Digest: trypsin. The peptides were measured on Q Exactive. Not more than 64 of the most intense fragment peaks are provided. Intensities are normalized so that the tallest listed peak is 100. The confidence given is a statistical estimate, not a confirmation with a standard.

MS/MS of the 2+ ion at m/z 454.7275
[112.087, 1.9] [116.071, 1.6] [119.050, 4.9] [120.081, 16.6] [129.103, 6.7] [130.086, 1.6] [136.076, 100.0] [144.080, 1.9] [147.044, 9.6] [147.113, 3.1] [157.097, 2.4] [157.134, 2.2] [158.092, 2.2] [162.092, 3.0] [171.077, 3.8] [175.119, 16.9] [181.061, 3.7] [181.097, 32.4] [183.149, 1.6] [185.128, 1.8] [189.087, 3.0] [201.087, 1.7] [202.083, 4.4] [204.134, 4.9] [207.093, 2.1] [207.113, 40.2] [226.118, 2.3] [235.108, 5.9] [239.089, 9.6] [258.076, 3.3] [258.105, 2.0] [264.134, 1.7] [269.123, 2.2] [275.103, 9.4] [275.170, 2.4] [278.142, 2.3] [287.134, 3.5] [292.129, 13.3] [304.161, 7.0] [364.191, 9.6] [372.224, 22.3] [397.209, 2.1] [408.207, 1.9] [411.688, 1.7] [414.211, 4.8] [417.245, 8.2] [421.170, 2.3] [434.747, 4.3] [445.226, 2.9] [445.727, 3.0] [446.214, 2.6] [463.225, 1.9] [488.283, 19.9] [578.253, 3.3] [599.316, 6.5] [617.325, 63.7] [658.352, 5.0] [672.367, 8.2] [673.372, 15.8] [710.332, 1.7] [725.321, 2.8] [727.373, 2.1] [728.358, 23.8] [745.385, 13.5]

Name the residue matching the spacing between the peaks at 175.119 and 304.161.
A residue mass of 129.043, that of glutamate (E), matches the observed gap of 129.042.

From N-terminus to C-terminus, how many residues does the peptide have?
7 residues.

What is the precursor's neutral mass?
Computed: 907.440 Da. Method: (m/z − 1.00728) × 2.

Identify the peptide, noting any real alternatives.
YQEALER, 0.99

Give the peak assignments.
ion	m/z
R-NH3 immonium	112.087
Y immonium	136.076
internal AL-CO	157.134
y1-NH3+	158.092
y1+	175.119
internal AL	185.128
internal EA	201.087
a2+	264.134
b2-NH3+	275.103
y2-NH3+	287.134
b2+	292.129
y2+	304.161
y6-H2O++	364.191
y3+	417.245
b3+	421.170
p-NH3++	446.214
y4+	488.283
y5-H2O+	599.316
y5+	617.325
y6-H2O+	727.373
y6-NH3+	728.358
y6+	745.385

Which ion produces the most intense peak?
That's Y immonium at m/z 136.076, in other words the immonium ion of tyrosine.